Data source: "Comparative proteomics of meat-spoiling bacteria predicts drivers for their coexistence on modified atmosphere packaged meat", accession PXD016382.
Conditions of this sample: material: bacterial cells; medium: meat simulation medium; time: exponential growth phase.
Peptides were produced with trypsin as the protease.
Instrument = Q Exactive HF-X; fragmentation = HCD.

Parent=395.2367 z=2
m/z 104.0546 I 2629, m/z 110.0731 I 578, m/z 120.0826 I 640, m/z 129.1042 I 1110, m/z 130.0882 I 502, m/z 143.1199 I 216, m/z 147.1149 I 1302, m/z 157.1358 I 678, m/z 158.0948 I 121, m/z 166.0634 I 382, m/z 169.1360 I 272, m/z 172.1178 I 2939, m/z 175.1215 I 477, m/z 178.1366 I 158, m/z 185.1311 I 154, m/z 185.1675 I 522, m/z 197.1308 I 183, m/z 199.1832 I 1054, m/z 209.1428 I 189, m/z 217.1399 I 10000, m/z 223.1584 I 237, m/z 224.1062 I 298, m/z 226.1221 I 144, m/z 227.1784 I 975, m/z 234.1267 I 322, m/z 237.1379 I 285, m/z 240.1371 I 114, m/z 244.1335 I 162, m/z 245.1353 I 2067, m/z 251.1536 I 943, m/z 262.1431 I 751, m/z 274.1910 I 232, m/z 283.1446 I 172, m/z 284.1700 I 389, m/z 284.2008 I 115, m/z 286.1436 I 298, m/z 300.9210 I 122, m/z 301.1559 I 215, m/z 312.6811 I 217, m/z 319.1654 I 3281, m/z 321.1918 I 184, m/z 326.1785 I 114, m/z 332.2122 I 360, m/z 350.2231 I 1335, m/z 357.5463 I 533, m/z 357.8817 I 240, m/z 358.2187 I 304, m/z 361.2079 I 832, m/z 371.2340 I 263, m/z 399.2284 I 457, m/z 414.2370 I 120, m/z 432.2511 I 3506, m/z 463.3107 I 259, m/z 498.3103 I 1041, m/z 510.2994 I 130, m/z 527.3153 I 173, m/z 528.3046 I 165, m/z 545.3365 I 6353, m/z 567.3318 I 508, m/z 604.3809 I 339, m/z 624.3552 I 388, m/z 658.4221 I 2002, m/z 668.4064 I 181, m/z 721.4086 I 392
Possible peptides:
  MIILGDK (firm)
Theoretical neutral mass: 788.4466 Da | Intensity explained: 67% | Protein: Helix-turn-helix transcriptional regulator (CKN69_05805, A0A2R8A313) | Species: Carnobacterium divergens | Precursor neutral mass: 788.459 Da | Residues whose order the peaks leave open: none
Ion assignments:
m/z 104.0546 I 2629 (immonium M), m/z 110.0731 I 578 (n/a), m/z 120.0826 I 640 (n/a), m/z 129.1042 I 1110 (y1-18), m/z 130.0882 I 502 (y1-17), m/z 143.1199 I 216 (n/a), m/z 147.1149 I 1302 (y1), m/z 157.1358 I 678 (n/a), m/z 158.0948 I 121 (n/a), m/z 166.0634 I 382 (n/a), m/z 169.1360 I 272 (n/a), m/z 172.1178 I 2939 (n/a), m/z 175.1215 I 477 (n/a), m/z 178.1366 I 158 (n/a), m/z 185.1311 I 154 (n/a), m/z 185.1675 I 522 (n/a), m/z 197.1308 I 183 (n/a), m/z 199.1832 I 1054 (int II-28), m/z 209.1428 I 189 (n/a), m/z 217.1399 I 10000 (a2), m/z 223.1584 I 237 (n/a), m/z 224.1062 I 298 (n/a), m/z 226.1221 I 144 (n/a), m/z 227.1784 I 975 (int II), m/z 234.1267 I 322 (n/a), m/z 237.1379 I 285 (n/a), m/z 240.1371 I 114 (n/a), m/z 244.1335 I 162 (y2-18), m/z 245.1353 I 2067 (b2), m/z 251.1536 I 943 (n/a), m/z 262.1431 I 751 (y2), m/z 274.1910 I 232 (n/a), m/z 283.1446 I 172 (n/a), m/z 284.1700 I 389 (n/a), m/z 284.2008 I 115 (int ILG), m/z 286.1436 I 298 (int LGD), m/z 300.9210 I 122 (n/a), m/z 301.1559 I 215 (y3-18), m/z 312.6811 I 217 (n/a), m/z 319.1654 I 3281 (y3), m/z 321.1918 I 184 (n/a), m/z 326.1785 I 114 (n/a), m/z 332.2122 I 360 (n/a), m/z 350.2231 I 1335 (n/a), m/z 357.5463 I 533 (n/a), m/z 357.8817 I 240 (n/a), m/z 358.2187 I 304 (b3), m/z 361.2079 I 832 (n/a), m/z 371.2340 I 263 (n/a), m/z 399.2284 I 457 (int ILGD), m/z 414.2370 I 120 (y4-18), m/z 432.2511 I 3506 (y4), m/z 463.3107 I 259 (n/a), m/z 498.3103 I 1041 (n/a), m/z 510.2994 I 130 (n/a), m/z 527.3153 I 173 (n/a), m/z 528.3046 I 165 (y5-17), m/z 545.3365 I 6353 (y5), m/z 567.3318 I 508 (n/a), m/z 604.3809 I 339 (n/a), m/z 624.3552 I 388 (n/a), m/z 658.4221 I 2002 (y6), m/z 668.4064 I 181 (n/a), m/z 721.4086 I 392 (n/a)